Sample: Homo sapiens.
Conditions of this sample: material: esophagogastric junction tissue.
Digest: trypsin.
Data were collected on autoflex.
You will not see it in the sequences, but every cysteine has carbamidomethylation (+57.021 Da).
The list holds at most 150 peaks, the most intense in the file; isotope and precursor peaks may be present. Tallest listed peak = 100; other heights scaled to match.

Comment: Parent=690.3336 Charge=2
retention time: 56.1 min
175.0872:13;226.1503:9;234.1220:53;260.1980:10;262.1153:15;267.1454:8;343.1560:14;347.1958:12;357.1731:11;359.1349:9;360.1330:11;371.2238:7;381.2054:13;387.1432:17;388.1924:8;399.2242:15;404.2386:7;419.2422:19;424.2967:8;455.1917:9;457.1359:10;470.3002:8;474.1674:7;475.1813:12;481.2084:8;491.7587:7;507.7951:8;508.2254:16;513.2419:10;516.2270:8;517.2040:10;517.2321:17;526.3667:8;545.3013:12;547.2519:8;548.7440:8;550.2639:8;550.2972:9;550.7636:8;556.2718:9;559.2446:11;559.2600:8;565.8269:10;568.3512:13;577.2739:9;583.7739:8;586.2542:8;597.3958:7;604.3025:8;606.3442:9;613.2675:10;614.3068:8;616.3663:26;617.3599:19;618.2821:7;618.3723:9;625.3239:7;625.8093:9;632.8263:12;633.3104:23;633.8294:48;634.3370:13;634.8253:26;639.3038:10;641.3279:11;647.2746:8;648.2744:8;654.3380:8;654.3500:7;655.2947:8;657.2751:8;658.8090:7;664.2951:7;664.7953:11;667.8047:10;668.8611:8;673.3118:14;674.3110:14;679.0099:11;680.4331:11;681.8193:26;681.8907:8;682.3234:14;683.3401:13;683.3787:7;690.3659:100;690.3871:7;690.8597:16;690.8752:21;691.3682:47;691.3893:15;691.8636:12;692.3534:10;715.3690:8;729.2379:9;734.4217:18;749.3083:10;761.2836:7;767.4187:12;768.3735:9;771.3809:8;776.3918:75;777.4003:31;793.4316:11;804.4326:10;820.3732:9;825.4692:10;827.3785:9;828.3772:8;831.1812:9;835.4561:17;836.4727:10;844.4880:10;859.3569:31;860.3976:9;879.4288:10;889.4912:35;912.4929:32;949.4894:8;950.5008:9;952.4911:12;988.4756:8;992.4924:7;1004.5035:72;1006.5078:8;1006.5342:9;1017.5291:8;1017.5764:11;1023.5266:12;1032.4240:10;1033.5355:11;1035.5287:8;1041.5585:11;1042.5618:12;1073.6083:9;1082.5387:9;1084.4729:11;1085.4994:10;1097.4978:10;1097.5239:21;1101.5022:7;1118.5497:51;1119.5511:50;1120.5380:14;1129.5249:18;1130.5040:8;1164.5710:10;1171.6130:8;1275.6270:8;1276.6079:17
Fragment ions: 260.1980 -> y2; 616.3663 -> y5; 776.3918 -> y6; 889.4912 -> y7; 1004.5035 -> y8; 1118.5497 -> y9; 633.3104 -> y10(2+); 262.1153 -> b2; 470.3002 -> y4-17; 1101.5022 -> y9-17; 359.1349 -> b3-17; 474.1674 -> b4-17; 586.2542 -> b5-18; 234.1220 -> a2; 681.8193 -> parent-17(2+); 357.1731 -> internal ENL; 517.2040 -> internal LCEN; 682.3234 -> parent-17(2+) M+1; 777.4003 -> y6 M+1; 1119.5511 -> y9 M+1
First choice: NFNDLCENLLK
Chance of being right: 0.99
Modified residues: only the fixed ones | Calculated mass: 1378.6551 Da | Error: -1.8 ppm | Intensity explained: 26% | Bond coverage: 7 of 10 | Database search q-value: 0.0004 | Source protein: C2 domain-containing protein 5 (C2CD5, Q86YS7) | Neutral mass: 1378.653 Da | Order not fixed by the main ion series: E7-L9, L10-K11